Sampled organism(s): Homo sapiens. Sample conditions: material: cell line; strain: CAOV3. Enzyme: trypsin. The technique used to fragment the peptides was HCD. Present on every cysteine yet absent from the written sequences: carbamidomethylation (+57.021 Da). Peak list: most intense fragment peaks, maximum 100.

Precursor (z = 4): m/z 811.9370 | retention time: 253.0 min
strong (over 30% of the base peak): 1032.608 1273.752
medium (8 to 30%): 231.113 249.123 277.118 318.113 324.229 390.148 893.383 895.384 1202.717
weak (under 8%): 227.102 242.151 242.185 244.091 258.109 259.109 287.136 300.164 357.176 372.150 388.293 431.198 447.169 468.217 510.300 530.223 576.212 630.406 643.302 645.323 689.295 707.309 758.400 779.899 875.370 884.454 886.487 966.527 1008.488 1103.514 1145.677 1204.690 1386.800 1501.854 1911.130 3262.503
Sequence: EFMGELWPLLLSAQENIAGIPSAFLELKK 0.90
Theoretical neutral mass: 3243.7254 Da
Error: -2.0 ppm
Matched intensity: 76%
Bonds covered: 10 of 28
Species: Homo sapiens
Measured neutral mass: 3243.719 Da
Annotated peaks: 388.293 is y3; 630.406 is y5; 1032.608 is y9; 1145.677 is y10; 1202.717 is y11; 1273.752 is y12; 277.118 is b2; 707.309 is b6; 893.383 is b7; 1103.514 is b9; 259.109 is b2-H2O; 390.148 is b3-H2O; 447.169 is b4-H2O; 576.212 is b5-H2O; 689.295 is b6-H2O; 875.370 is b7-H2O; 249.123 is a2; 242.151 is internal-IAG; 242.185 is internal-LK; 244.091 is internal-EN; 258.109 is internal-QE; 287.136 is internal-SAQ; 318.113 is internal-MGE; 324.229 is internal-PLL; 357.176 is internal-ENI; 372.150 is internal-QEN; 431.198 is internal-MGEL; 645.323 is internal-PSAFLE